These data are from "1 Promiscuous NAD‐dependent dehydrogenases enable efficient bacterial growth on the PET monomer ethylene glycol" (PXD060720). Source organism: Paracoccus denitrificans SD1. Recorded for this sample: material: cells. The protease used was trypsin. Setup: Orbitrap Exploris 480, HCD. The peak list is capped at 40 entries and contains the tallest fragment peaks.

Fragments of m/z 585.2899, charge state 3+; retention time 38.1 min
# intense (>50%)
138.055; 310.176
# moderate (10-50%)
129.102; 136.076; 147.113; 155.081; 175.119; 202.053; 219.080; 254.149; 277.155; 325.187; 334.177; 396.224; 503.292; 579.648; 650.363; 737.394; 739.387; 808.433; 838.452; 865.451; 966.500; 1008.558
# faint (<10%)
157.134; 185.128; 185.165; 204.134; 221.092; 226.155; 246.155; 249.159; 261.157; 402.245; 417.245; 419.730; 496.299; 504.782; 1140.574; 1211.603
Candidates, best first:
* AM(ox)PGVAASSTGASFTQVR - very strong, 99%
Mods: oxidation on M2; Theoretical neutral mass: 1752.8465 Da; Mass error: +0.8 ppm; Matched intensity: 36%; Taxon: Paracoccus denitrificans; Neutral mass: 1752.848 Da
Labelled peaks: y6 = 737.394, y8 = 865.451, y4 = 503.292, y5 = 650.363, b2-CH4SO = 155.081, y1 = 175.119, y7 = 808.433, b2 = 219.080, internal PGV = 254.149, internal PGVAA = 396.224, internal PGVA = 325.187, y9 = 966.500, y3 = 402.245, y12 = 1211.603, y11 = 1140.574